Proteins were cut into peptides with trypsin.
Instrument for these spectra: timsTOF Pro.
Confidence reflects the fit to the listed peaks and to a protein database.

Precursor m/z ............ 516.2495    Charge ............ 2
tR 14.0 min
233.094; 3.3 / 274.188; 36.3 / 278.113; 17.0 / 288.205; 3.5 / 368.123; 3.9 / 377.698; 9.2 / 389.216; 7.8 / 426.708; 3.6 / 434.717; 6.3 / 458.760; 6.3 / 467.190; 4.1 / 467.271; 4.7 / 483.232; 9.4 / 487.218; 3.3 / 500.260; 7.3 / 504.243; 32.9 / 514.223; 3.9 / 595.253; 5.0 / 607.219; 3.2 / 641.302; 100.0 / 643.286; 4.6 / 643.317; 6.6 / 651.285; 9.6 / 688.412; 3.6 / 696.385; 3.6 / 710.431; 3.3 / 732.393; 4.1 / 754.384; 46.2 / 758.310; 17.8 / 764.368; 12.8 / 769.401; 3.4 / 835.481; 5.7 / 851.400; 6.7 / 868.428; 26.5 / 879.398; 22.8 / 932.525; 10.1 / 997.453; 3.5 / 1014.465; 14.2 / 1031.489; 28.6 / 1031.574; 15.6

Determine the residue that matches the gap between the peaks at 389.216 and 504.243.
For a gap of 115.027, the match is aspartate (D), with residue mass 115.027.

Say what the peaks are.
y2 +VR (274.188) | y3 +D (389.216) | y4 +D (504.243) | y5 +H (641.302) | y6 +L (754.384) | y6++ (377.698) | y7 +N (868.428) | y7++ (434.717) | b2 +YN (278.113) | b5 +LHD (643.286) | b6 +D (758.310) | y4-NH3 (487.218) | y7-NH3 (851.400) | parent (1031.489) | internal HDD (368.123) | internal HDDV (467.190)

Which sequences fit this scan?
YNLHDDVR - 99%

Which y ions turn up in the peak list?
y2, y3, y4, y5, y6 and y7.